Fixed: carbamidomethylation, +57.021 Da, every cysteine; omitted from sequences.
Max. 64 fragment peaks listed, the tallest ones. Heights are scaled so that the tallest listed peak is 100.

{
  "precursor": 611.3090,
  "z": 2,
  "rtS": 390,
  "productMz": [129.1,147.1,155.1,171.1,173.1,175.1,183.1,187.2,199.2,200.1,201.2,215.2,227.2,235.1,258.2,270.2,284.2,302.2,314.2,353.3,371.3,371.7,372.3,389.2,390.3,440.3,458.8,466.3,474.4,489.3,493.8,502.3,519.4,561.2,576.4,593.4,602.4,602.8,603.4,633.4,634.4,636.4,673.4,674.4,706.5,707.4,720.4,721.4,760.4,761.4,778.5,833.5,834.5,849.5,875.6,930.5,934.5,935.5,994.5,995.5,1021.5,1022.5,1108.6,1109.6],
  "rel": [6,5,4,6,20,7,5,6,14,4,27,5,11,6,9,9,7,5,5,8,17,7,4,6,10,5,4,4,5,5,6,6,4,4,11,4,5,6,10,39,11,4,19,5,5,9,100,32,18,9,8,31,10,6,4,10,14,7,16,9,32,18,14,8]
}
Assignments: y7 720.4 | y6 633.4 | y10 1021.5 | y7 13C 721.4 | y8 833.5 | b2 201.2 | a2 173.1 | y10 13C 1022.5 | b4-H2O 371.3 | y11 1108.6 | y9 934.5 | y6 13C 634.4 | y5 576.4 | y3 390.3 | y8 13C 834.5 | b3-H2O 270.2 | y11 13C 1109.6 | y1 175.1 | y9 13C 935.5 | b4 389.2 | prec-H2O^2 602.4 | b2-H2O 183.1 | a5 474.4 | y4 519.4
Putative IDs:
  LSSTLSGGESQR	99%
Modifications: none | Elemental formula: C48H84N16O21 | Calculated mass: 1220.5997 Da | Matched intensity: 60% | Backbone bonds with an ion: 10 of 11 | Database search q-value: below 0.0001 | Source protein: UvrABC system protein A (uvrA, A9A4M2) | Location: 483-494 | Species: Nitrosopumilus maritimus | Measured neutral mass: 1220.603 Da | Order taken from the database: S10-Q11

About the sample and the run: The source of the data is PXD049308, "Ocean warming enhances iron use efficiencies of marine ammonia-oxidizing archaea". Sample: Nitrosopumilus maritimus SCM1. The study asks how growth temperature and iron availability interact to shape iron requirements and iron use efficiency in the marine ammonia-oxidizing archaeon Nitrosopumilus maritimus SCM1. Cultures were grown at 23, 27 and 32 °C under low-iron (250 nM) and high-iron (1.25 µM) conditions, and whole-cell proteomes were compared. Sample details: strain: SCM1; material: whole cells; medium: trace metal clean medium with 1 mM ammonia. Enzyme used for proteolysis: trypsin. The measurements were made on Orbitrap Fusion. Low-resolution MS/MS; allow 0.5 m/z on fragment masses.